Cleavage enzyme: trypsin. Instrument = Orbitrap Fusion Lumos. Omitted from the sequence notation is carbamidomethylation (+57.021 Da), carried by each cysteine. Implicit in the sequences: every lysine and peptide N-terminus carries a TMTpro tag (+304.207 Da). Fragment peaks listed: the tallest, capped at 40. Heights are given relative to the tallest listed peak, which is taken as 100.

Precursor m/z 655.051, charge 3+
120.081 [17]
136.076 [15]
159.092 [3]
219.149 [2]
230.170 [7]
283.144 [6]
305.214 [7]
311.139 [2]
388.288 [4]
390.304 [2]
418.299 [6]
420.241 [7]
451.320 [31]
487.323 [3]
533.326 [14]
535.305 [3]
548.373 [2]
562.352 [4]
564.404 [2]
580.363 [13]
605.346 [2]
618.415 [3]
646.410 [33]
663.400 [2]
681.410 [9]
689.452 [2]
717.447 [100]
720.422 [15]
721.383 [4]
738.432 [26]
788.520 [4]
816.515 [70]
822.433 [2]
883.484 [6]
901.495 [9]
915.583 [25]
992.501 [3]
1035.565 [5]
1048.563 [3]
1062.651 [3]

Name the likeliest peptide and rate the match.
DLLAVVFYGTEK
ID confidence: 99%

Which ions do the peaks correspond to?
F immonium 120.081
Y immonium 136.076
int. FY-CO 283.144
cleaved tag 305.214
int. FY 311.139
b1 420.241
y1 451.320
b2 533.326
y2-H2O 562.352
y2 580.363
a3 618.415
b3 646.410
y3-H2O 663.400
y3 681.410
a4 689.452
b4 717.447
y4-H2O 720.422
y4 738.432
a5 788.520
b5 816.515
y5-H2O 883.484
y5 901.495
b6 915.583
y6 1048.563
b7 1062.651